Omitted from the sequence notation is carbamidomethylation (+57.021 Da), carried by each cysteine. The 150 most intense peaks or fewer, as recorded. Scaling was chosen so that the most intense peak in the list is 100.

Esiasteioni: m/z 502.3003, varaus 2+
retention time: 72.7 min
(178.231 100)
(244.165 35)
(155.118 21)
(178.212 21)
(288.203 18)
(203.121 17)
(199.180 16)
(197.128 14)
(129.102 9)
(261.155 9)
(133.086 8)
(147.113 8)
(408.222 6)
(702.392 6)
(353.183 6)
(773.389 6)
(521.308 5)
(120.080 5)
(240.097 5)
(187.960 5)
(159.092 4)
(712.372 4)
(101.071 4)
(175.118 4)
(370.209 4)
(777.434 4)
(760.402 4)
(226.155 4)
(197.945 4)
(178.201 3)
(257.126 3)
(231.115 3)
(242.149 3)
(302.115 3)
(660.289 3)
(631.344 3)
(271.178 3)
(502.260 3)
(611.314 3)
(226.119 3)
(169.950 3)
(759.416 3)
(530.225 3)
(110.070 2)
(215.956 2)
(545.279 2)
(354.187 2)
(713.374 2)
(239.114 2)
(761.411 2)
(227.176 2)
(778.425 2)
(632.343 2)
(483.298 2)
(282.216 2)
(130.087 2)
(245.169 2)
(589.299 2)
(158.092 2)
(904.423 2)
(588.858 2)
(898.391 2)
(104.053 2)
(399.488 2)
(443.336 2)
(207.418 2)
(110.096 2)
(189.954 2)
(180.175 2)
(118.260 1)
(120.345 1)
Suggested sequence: LLQQLFNK
Estimated probability: 0.90
Next best: n/a
PTMs: none | Precursor error: -0.2 ppm | Intensity explained: 18% | Bonds covered: 5 of 7 | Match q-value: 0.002
Fragment assignments: 147.113 = y1, 261.155 = y2, 408.222 = y3, 521.308 = y4, 777.434 = y6, 227.176 = b2, 483.298 = b4, 129.102 = y1-H2O, 130.087 = y1-NH3, 760.402 = y6-NH3, 199.180 = a2, 101.071 = Q immonium, 120.080 = F immonium, 761.411 = y6-NH3 M+1

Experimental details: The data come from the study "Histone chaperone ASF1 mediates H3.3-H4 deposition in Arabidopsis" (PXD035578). The sample originates from Arabidopsis thaliana. The sample: strain: Col-0; method: IP-MS, 140 min gradient, Orbitrap. Enzyme used for proteolysis: trypsin. Peptides were fragmented with HCD.